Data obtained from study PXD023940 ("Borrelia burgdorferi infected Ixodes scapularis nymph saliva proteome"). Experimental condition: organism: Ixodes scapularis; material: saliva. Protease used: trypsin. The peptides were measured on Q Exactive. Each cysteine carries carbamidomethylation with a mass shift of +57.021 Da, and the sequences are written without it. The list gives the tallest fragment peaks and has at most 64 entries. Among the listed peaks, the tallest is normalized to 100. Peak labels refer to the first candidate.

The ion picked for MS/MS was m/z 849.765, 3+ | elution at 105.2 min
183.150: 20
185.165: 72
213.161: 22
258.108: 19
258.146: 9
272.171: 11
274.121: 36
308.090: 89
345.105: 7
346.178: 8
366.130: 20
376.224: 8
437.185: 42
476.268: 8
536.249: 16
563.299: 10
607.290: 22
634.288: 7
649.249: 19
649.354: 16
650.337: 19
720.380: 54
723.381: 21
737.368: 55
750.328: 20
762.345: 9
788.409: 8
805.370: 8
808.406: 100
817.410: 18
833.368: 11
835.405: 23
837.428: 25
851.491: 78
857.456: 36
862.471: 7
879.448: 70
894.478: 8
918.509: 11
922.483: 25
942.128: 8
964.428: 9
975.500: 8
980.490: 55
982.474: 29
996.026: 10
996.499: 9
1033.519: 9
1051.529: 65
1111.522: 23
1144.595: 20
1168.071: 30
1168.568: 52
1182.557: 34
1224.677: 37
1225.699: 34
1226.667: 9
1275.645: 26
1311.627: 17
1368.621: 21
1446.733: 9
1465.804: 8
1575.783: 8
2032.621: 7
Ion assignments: 185.165 (a2) | 720.380 (y7) | 1168.568 (y22²⁺ iso1) | 857.456 (y8) | 1168.071 (y22²⁺) | 1275.645 (y12) | 922.483 (y18²⁺) | 837.428 (y16²⁺) | 213.161 (b2) | 723.381 (y14²⁺) | 1144.595 (y11) | 649.354 (y6) | 996.026 (y19²⁺) | 258.146 (y2-NH3) | 376.224 (y3) | 345.105 (NDN[+0.9840] internal)
Suggested sequence: VINDN[+0.9840]FGIVEGLMSTVHATTATQK (possible, 45%) or VIN[+0.9840]DNFGIVEGLMSTVHATTATQK (possible, 45%)
Species: Ixodes scapularis